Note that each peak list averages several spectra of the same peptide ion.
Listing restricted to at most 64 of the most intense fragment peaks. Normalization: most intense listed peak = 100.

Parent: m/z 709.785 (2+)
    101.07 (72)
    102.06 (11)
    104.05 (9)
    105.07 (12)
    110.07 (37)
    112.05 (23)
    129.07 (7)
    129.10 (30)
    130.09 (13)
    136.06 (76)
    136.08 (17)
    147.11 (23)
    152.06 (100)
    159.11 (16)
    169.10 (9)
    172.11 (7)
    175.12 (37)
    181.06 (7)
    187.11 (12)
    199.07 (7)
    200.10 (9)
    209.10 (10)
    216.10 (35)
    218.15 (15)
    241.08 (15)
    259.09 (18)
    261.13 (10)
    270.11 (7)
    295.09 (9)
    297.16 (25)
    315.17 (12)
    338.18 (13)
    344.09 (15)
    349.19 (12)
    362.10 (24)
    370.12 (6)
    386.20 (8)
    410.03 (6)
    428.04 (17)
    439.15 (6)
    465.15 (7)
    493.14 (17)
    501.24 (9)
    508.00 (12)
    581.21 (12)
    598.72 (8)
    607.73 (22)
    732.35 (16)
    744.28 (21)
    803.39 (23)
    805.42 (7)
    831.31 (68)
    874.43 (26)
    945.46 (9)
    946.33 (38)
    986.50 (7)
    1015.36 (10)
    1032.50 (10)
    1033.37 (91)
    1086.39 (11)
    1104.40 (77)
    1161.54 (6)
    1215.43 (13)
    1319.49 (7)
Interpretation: VSQASDSYY[Phospho]YR - 50%; VSQASDSY[Phospho]YYR - 45%
Protein: Protein ElaB (elaB, P0AEH5) | Position in protein: 54-64 | Protein's organism: Escherichia coli
Peak annotations for the leading candidate:
immonium Q	101.07
immonium Y	136.08
a2	159.11
b2-H2O	169.10
y1	175.12
b2	187.11
b3-H2O	297.16
b3	315.17
y2	338.18
b4	386.20
y3	581.21
y9-H2O^2	607.73
y4	744.28
y5	831.31
y6	946.33
y7-H2O	1015.36
y7	1033.37
y8-H2O	1086.39
y8	1104.40
y9-NH3	1215.43
y10	1319.49

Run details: organism=Escherichia coli. Precursor fragmentation: HCD.